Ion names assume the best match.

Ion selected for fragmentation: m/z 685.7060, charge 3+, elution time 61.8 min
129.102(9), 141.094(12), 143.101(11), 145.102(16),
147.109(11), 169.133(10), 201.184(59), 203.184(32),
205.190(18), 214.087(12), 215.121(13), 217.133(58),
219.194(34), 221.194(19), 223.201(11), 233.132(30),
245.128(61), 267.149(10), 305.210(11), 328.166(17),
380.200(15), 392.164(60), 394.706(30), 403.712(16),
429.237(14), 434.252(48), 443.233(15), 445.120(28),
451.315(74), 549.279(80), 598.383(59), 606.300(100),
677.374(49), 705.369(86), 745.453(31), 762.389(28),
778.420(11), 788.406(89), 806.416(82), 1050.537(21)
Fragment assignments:
- 451.315: y1
- 598.383: y2
- 745.453: y3
- 434.252: b1
- 549.279: b2
- 606.300: b3
- 705.369: b4
- 806.416: b5
- 1050.537: b7
- 788.406: b5-H2O
- 677.374: a4
- 778.420: a5
- 217.133: internal PF-CO
- 245.128: internal PF
- 392.164: internal PFM(ox)
- 305.210: whole tag
Best hit: (itraq8)-EDGVTPFM(ox)IFFK(itraq8)
Confidence in the match: 0.99
Could also be: none
Mods: an iTRAQ 8-plex tag on the N-terminus, oxidation on M8 and an iTRAQ 8-plex tag on K12 | Calculated mass: 2054.1008 Da | Precursor mass error: -2.3 ppm | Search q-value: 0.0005 | Neutral mass: 2054.096 Da

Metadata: The sample analysed here came from Rattus rattus. Sample details: material: INS-1E insulinoma cells; strain: INS-1E. The proteins had been digested by trypsin. Tandem mass spectra were obtained on LTQ Orbitrap Velos by means of HCD fragmentation.